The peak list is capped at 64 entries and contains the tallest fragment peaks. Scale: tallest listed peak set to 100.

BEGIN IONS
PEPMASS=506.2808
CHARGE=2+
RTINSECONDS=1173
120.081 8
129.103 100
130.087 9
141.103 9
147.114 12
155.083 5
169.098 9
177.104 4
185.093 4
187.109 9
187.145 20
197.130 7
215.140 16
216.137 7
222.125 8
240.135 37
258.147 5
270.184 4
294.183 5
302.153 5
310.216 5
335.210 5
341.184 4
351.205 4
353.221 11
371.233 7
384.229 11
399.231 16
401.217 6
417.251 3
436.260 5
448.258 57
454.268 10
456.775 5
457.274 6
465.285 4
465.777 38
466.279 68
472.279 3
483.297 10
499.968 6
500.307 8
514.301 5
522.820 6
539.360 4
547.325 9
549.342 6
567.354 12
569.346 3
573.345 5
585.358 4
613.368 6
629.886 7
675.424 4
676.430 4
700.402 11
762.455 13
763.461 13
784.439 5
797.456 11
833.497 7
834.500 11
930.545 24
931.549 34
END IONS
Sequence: DVPSVLPER
Estimated probability: 0.90
Molecular formula: C44H74N12O15
Theoretical neutral mass: 1010.5397 Da
Error: +7.3 ppm
Bonds covered: 5 of 8
What each peak is: a2 at 187.109, y7++ at 399.231, y3 at 401.217, y4 at 514.301, y5 at 613.368, y6 at 700.402, y7 at 797.456
Further peaks fit a co-eluting peptide: EKITIPASKVPGFK [z=3] - y1 at 147.114, b2 at 258.147, y2 at 294.183, y3 at 351.205, b3 at 371.233, y4 at 448.258, b4 at 472.279, y5 at 547.325, y6 at 675.424, y7 at 762.455, y9 at 930.545

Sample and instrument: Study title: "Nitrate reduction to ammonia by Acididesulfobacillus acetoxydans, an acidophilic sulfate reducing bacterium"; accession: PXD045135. The sample was taken from Acididesulfobacillus acetoxydans. Recorded for this sample: strain: DSM 29876; material: cells; medium: anoxic basal medium with glycerol and yeast extract; time: mid-exponential phase; treatment: nitrate as electron acceptor (20 mM nitrate). Digestion enzyme: trypsin. Which instrument and fragmentation? Orbitrap Exploris 480 and HCD.